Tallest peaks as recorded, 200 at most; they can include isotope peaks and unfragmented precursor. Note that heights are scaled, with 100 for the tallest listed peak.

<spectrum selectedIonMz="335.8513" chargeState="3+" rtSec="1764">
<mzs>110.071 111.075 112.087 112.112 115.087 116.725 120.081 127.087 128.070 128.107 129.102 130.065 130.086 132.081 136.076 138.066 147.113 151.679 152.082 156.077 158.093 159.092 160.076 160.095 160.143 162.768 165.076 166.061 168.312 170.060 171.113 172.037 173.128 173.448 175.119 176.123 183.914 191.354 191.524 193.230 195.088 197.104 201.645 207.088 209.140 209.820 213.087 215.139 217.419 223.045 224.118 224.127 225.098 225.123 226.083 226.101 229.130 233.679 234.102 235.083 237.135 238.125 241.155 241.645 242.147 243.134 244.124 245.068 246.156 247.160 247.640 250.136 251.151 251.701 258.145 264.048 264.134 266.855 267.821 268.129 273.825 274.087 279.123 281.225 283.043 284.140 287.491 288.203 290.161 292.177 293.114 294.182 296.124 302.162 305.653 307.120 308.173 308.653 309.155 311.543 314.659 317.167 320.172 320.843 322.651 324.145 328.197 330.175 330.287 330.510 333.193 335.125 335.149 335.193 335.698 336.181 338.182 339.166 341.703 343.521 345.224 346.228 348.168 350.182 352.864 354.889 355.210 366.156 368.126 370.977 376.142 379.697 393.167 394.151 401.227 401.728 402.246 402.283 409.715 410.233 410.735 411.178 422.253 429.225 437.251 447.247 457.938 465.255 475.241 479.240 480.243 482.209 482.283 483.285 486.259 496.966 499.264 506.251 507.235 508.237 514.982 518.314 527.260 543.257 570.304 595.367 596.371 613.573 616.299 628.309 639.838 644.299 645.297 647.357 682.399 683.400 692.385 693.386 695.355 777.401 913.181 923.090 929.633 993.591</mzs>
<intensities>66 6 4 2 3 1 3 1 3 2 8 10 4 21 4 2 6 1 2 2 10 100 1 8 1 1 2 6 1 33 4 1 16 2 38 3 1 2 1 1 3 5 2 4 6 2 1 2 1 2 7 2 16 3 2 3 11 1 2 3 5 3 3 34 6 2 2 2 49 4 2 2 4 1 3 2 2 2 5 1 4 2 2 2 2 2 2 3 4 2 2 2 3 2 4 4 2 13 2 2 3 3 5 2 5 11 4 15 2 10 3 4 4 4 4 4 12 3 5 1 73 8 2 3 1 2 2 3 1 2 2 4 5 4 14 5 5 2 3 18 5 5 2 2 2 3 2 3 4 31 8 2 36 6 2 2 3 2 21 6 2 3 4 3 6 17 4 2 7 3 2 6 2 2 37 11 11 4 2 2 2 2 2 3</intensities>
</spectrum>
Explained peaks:
| m/z | ion |
|---|---|
| 175.119 | y1 +R |
| 246.156 | y2 +A |
| 345.224 | y3 +V |
| 482.283 | y4 +H |
| 241.645 | y4(2+) |
| 595.367 | y5 +I |
| 682.399 | y6 +S |
| 341.703 | y6(2+) |
| 410.233 | y7(2+) +H |
| 273.825 | y7(3+) |
| 324.145 | b2 +WH |
| 411.178 | b3 +S |
| 158.093 | y1-17 |
| 229.130 | y2-17 |
| 328.197 | y3-17 |
| 465.255 | y4-17 |
| 333.193 | y6-17(2+) |
| 401.227 | y7-18(2+) |
| 393.167 | b3-18 |
| 506.251 | b4-18 |
| 330.175 | precursor-17(3+) |
| 171.113 | int VA |
| 197.104 | int HS-28 |
| 207.088 | int HS-18 |
| 209.140 | int HV-28 |
| 225.098 | int HS |
| 237.135 | int HV |
| 251.151 | int IH |
| 308.173 | int HVA |
| 320.172 | int HSI-18 |
| 338.182 | int HSI |
| 437.251 | int SIHV |
| 475.241 | int HSIH |
| 110.071 | immonium H |
| 112.087 | immonium R-17 |
| 159.092 | immonium W |
| 111.075 | immonium H 13C |
| 160.095 | immonium W 13C |
| 176.123 | y1 13C |
| 226.101 | int HS 13C |
| 242.147 | y4(2+) 13C |
| 247.160 | y2 13C |
| 330.510 | precursor-17(3+) 13C |
| 346.228 | y3 13C |
| 401.728 | y7-18(2+) 13C |
| 410.735 | y7(2+) 13C |
| 483.285 | y4 13C |
| 596.371 | y5 13C |
| 683.400 | y6 13C |
Call: WHSIHVAR
Probability: 99%
Mods: none
Formula: C46H68N16O10
Error: +1.6 ppm
Share of listed intensity explained: 59%
Bond coverage: 7 of 7
Source protein: Laminin subunit alpha-1 (LAMA1, P25391)
Protein positions: 2201-2208
Measured neutral mass: 1004.532 Da

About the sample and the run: Origin (species): Homo sapiens. Conditions of this sample: clinical group: histologically normal; time: adult; material: ovary; extract: SDS-PAGE gel protein fractionation; method: gel fractionation, LTQ Orbitrap Elite; fraction: 04. The peptides come from proteins digested with trypsin. Peptides were fragmented with HCD.